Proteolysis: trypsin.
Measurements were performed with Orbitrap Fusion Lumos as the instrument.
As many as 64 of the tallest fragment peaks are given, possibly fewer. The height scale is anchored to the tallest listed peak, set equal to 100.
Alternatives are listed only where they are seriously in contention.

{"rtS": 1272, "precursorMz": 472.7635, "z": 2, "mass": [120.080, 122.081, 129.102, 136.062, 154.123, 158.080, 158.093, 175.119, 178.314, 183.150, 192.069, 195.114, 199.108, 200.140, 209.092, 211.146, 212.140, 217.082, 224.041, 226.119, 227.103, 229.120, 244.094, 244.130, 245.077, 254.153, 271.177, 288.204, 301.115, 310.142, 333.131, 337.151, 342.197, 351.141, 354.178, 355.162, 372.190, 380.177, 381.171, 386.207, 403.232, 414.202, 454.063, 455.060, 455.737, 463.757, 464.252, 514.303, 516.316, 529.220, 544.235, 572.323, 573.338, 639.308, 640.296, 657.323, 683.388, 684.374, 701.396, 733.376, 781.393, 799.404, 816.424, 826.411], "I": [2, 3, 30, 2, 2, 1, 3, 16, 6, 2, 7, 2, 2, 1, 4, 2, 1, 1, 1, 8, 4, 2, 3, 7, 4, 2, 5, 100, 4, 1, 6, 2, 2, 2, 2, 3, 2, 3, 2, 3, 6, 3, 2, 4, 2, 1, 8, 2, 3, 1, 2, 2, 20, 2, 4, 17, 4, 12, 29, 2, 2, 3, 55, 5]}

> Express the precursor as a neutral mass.
943.512 Da, calculated as (m/z − 1.00728) × 2.

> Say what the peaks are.
175.119 -> y1 +R; 288.204 -> y2 +L; 403.232 -> y3 +D; 516.316 -> y4 +I; 573.338 -> y5 +G; 701.396 -> y6 +Q; 816.424 -> y7 +D; 244.130 -> b2 +KD; 372.190 -> b3 +Q; 657.323 -> b6 +GID; 158.093 -> y1-NH3; 271.177 -> y2-NH3; 386.207 -> y3-NH3; 683.388 -> y6-H2O; 684.374 -> y6-NH3; 342.197 -> y6-H2O(2+); 799.404 -> y7-NH3; 226.119 -> b2-H2O; 227.103 -> b2-NH3; 354.178 -> b3-H2O; 355.162 -> b3-NH3; 639.308 -> b6-H2O; 640.296 -> b6-NH3; 463.757 -> parent-H2O(2+); 464.252 -> parent-NH3(2+); 229.120 -> internal ID; 244.094 -> internal DQ; 301.115 -> internal DQG; 414.202 -> internal DQGI

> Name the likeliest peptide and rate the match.
KDQGIDLR
ID confidence: 0.99

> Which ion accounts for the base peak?
m/z: 288.204 | Ion: y2 | Description: the last 2 residues (LR), charge 1+

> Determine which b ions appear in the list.
b2, b3 and b6.

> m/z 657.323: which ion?
m/z 657.323 is b6: the first 6 residues (KDQGID), charge 1+.

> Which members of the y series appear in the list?
y1, y2, y3, y4, y5, y6 and y7.